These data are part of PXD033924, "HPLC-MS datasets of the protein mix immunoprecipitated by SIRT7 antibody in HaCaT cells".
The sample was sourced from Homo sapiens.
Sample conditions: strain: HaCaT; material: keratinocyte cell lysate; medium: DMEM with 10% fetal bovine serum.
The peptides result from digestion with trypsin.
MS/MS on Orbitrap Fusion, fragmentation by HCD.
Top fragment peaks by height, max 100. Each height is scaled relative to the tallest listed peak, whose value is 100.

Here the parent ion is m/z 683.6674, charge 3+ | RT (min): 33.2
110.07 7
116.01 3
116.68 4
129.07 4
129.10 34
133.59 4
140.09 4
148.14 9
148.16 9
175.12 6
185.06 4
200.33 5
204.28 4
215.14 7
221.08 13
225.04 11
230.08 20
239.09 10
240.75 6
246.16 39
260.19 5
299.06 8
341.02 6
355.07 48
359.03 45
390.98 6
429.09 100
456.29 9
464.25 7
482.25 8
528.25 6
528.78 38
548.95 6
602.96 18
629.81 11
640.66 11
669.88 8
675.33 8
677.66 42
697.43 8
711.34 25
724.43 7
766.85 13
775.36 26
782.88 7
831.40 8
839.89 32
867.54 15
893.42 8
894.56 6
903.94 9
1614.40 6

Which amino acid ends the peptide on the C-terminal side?
Arginine, i.e. R.

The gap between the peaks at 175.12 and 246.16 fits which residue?
Peak-to-peak difference 71.04; matches alanine (A), residue mass 71.04.

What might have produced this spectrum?
ELKEQYSDAPEEIRDAR
Estimated probability: 99%

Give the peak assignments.
precursor-H2O³⁺	677.66
y2	246.16
y9²⁺	528.78
y14²⁺	839.89
y13²⁺	775.36
y12²⁺	711.34
y15³⁺	602.96
b13²⁺	766.85
y11²⁺	629.81
y16³⁺	640.66
y15²⁺	903.94
b15-H2O²⁺	893.42
b4-H2O	482.25
a2	215.14
y1	175.12